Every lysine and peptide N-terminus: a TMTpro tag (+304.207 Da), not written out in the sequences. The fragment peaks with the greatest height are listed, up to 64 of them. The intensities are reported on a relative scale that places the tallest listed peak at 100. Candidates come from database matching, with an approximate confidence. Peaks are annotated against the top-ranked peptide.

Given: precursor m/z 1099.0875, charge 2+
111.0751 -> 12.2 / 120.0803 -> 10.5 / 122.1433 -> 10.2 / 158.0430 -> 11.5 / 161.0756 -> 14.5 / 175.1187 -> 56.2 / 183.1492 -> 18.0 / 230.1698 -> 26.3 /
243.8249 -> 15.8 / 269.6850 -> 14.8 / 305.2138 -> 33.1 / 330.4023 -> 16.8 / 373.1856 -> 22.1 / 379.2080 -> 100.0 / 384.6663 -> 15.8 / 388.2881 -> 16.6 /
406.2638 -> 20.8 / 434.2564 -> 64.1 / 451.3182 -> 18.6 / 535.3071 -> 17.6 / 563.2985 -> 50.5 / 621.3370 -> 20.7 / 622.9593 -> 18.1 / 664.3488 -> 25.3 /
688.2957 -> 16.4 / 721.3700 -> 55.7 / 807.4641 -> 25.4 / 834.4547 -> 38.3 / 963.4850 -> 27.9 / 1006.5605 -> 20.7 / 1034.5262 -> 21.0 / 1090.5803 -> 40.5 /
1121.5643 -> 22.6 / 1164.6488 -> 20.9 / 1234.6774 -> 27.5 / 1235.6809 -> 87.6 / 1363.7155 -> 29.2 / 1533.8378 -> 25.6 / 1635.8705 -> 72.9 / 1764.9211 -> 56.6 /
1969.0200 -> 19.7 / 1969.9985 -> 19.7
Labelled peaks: 120.0803: imm F | 175.1187: y1 | 305.2138: cleaved tag | 379.2080: y3 | 406.2638: a1 | 434.2564: b1 | 535.3071: a2 | 563.2985: b2 | 621.3370: y5 | 664.3488: b3 | 721.3700: b4 | 834.4547: b5 | 963.4850: b6 | 1034.5262: b7 | 1090.5803: precursor-17^2+ | 1121.5643: b8 | 1234.6774: y11 | 1363.7155: y12 | 1533.8378: y14
Candidate peptides: {"EETGIEASQLTIIEGFR": "99%"}
Modified residues: only the fixed ones | Theoretical neutral mass: 2196.1599 Da | Explained intensity: 55% | Backbone bonds with an ion: 11 of 16 | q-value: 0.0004 | Protein: Bis(5'-nucleosyl)-tetraphosphatase [asymmetrical] (Nudt2, P56380) | Position in protein: 61-77 | Taxon: Mus musculus | Residues the ladder does not order: Q9-I12, I13-E14, G15-F16

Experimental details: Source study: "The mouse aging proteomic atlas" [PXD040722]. Species sampled: Mus musculus. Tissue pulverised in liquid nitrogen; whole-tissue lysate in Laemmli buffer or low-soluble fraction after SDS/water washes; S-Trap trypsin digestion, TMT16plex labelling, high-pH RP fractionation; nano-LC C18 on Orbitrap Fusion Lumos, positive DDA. Experimental condition: strain: C57BL/6J; genotype: wild type; mixed in run: ages 6, 15, 24 and 30 months. Digest: trypsin. The mass spectrometer used for acquisition was Orbitrap Fusion Lumos.